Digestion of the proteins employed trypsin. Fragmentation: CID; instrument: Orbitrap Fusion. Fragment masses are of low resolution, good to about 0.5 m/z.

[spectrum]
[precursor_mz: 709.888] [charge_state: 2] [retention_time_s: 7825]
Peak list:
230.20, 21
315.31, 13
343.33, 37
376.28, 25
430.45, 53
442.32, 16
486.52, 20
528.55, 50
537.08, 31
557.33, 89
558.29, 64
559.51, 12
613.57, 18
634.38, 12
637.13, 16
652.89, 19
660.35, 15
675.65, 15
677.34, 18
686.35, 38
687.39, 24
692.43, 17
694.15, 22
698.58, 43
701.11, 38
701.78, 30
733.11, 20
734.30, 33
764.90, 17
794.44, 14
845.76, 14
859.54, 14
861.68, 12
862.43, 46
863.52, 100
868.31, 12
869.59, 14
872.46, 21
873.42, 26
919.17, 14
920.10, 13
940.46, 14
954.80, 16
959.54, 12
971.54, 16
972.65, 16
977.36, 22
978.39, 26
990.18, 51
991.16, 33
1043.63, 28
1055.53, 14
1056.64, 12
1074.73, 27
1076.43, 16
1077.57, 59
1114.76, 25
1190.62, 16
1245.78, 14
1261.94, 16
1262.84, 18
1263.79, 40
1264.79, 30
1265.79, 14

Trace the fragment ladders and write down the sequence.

The neutral mass of the precursor (m/z 709.888, 2+) is 1417.761 Da.

Stepping through the y ions from the C-terminus, beginning from water plus a proton (19.018):
y? 862.43: +843.41 = a gap, left open
y? 977.36: +114.93 = D
y? 1076.43: +99.07 = V
The whole peptide (MH+) lies 342.34 above the last y ion, matching L/I with the terminal +229.16

b series read N-terminus first; origin at a proton (1.007):
b1 343.33: +342.32 = L/I with the terminal +229.16
b2 442.32: +98.99 = V
b3 557.33: +115.01 = D
b4 686.35: +129.02 = E
b5 872.46: +186.11 = W
b6 971.54: +99.08 = V
The last b ion falls 429.22 short of MH+ minus water, which corresponds to a gap, left open

Sequence with mass gaps: (tmt)-LVDEWV<gap 429.22>. L = Leu or Ile.

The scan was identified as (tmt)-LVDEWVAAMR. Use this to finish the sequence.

429.22: AAMR, 429.216 by calculation
Calculated mass 1417.759 Da; observed 1417.761 Da.

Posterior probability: 99%
Ion assignments: {"y7+": 862.43, "y8+": 977.36, "y9+": 1076.43, "b1+": 343.33, "b2+": 442.32, "b3+": 557.33, "b4+": 686.35, "b5+": 872.46, "b6+": 971.54, "a1+": 315.31, "p-H2O++": 701.11}